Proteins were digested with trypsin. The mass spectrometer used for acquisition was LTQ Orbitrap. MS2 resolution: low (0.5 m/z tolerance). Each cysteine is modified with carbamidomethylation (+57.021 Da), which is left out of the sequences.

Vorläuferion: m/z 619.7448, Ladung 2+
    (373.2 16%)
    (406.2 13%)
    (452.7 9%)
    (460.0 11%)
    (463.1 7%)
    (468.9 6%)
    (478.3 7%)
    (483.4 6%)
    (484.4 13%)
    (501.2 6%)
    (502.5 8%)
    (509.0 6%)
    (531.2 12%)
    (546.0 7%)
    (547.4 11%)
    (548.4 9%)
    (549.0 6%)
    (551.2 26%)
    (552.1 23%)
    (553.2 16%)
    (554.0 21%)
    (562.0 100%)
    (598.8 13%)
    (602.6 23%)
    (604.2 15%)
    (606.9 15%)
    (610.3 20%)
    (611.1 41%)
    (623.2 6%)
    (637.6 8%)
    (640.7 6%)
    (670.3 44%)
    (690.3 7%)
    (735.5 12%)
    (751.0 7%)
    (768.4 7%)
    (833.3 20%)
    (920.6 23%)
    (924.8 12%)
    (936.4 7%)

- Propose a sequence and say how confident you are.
  #1 GFNSYAQRS(ph)E, confident

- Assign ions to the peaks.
  y3-H3PO4 373.2, b4 406.2, y8-H3PO4++ 468.9, y4-H3PO4 501.2, b5-H2O 551.2, p-H2O++ 611.1, b6-NH3 623.2, y5 670.3, y6-H3PO4 735.5, b7 768.4, y6 833.3, y7 920.6, y8-H3PO4 936.4

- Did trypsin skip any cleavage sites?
  After R8; 1 in total.

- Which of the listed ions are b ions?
  b4 and b7.